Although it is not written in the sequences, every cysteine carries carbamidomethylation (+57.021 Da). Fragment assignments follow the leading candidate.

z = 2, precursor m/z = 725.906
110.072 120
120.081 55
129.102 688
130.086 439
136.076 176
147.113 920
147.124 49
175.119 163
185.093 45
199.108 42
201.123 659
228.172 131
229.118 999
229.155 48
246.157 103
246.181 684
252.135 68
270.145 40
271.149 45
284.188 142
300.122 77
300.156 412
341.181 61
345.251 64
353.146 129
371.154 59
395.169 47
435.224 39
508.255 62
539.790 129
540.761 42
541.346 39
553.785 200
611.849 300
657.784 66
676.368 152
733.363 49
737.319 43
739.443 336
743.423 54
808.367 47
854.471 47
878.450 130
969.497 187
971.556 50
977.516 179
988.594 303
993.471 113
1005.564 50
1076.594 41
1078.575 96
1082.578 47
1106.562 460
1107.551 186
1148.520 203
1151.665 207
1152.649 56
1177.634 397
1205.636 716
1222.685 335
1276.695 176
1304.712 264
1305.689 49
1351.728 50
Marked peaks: 129.10 is y1-H2O, 130.09 is y1-NH3, 136.08 is immonium Y, 147.11 is y1, 201.12 is a2, 228.17 is y2-H2O, 229.12 is b2, 229.16 is y2-NH3, 246.18 is y2, 271.15 is internal GGR, 300.16 is b3, 345.25 is y3, 553.79 is b10^2, 611.85 is y11^2, 676.37 is y12^2, 733.36 is b7, 971.56 is y9-NH3, 988.59 is y9, 993.47 is b9, 1078.58 is a10, 1106.56 is b10, 1151.67 is y10, 1177.63 is a11, 1205.64 is b11, 1222.69 is y11, 1304.71 is b12, 1351.73 is y12
Putative IDs:
#1 VEAYGGRPYLVVK, 0.99
Chemical formula: C68H107N17O18; Calculated mass: 1449.7980 Da; Share of listed intensity explained: 72%; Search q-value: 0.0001; Protein's organism: Myxococcus xanthus; Order not fixed by the main ion series: G5-R7, P8-Y9

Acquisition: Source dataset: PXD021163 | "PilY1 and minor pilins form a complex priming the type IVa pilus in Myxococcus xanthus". Species: Myxococcus xanthus DK 1622. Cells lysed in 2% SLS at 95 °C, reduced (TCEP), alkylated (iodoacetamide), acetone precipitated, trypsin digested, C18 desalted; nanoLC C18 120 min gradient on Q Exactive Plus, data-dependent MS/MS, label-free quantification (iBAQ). Conditions of this sample: strain: DK1622 derivative. Cleavage enzyme: trypsin.